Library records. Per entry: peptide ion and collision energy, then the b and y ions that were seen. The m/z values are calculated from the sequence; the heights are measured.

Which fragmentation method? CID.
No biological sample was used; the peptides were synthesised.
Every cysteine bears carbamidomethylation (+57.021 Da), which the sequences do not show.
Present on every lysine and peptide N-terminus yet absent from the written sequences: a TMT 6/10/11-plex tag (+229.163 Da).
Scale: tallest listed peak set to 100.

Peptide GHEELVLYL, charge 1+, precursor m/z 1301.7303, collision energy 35
424.251|3 (b2)
553.293|8 (b3)
682.336|24 (b4)
795.420|43 (b5)
894.488|84 (b6)
1007.572|100 (b7)
1015.546|1 (y8)
1170.636|79 (b8)

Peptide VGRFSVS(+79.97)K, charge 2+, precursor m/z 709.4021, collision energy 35
329.239|8 (b1)
345.218|3 (b4++)
365.191|1 (y4++)
376.276|100 (y1)
386.260|3 (b2)
388.734|2 (b5++)
438.725|2 (y5++)
516.776|4 (y6++)
521.768|7 (b7++)
542.361|33 (b3)
543.274|19 (y2)
545.286|18 (y7++)
642.343|25 (y3)
689.430|25 (b4)
729.375|12 (y4)
776.462|12 (b5)
875.530|38 (b6)
876.443|31 (y5)
1042.528|11 (b7)
1089.566|10 (y7)

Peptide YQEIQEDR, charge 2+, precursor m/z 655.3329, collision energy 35
274.127|2 (y4++)
290.146|61 (y2)
330.669|1 (y5++)
393.234|32 (b1)
395.190|2 (y6++)
419.188|4 (y3)
459.220|2 (y7++)
521.292|40 (b2)
547.247|9 (y4)
650.335|15 (b3)
660.331|10 (y5)
763.419|55 (b4)
789.374|15 (y6)
891.477|48 (b5)
917.432|29 (y7)
1020.520|90 (b6)
1135.547|100 (b7)

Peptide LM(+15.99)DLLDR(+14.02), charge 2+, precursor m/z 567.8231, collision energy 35
189.135|33 (y1)
304.162|1 (y2)
343.254|9 (b1)
417.246|2 (y3)
490.290|3 (b2)
530.330|100 (y4)
605.317|57 (b3)
645.357|4 (y5)
718.401|6 (b4)
792.392|6 (y6)
831.485|9 (b5)
946.512|66 (b6)

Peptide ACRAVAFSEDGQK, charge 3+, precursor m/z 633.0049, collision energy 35
301.207|4 (b1)
309.173|4 (b3++)
344.692|2 (b4++)
376.276|19 (y1)
394.226|4 (b5++)
429.745|6 (b6++)
461.238|2 (b2)
503.279|9 (b7++)
504.334|6 (y2)
546.795|9 (b8++)
555.785|2 (y8++)
561.356|57 (y3)
605.319|6 (y9++)
611.316|41 (b9++)
617.339|17 (b3)
668.829|100 (b10++)
676.383|15 (y4)
697.340|7 (b11++)
761.370|11 (b12++)
787.445|6 (b5)
798.904|6 (y12++)
805.425|6 (y5)
858.482|4 (b6)
892.457|9 (y6)
1005.550|4 (b7)
1039.526|4 (y7)
1110.563|4 (y8)
1336.652|2 (b10)

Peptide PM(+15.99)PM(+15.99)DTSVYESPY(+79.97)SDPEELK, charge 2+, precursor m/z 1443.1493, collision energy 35
474.258|2 (b2)
489.360|5 (y2)
618.402|7 (y3)
833.373|11 (b5)
844.498|100 (y5)
934.421|2 (b6)
959.525|3 (y6)
1021.453|1 (b7)
1026.966|1 (y15++)
1046.557|4 (y7)
1120.522|7 (b8)
1206.524|1 (y18++)
1280.042|1 (y19++)
1283.585|5 (b9)
1289.586|4 (y8)
1386.639|19 (y9)
1412.628|78 (b10)
1473.671|13 (y10)
1499.660|5 (b11)
1602.714|2 (y11)
1765.777|5 (y12)
1864.845|1 (y13)
1951.878|1 (y14)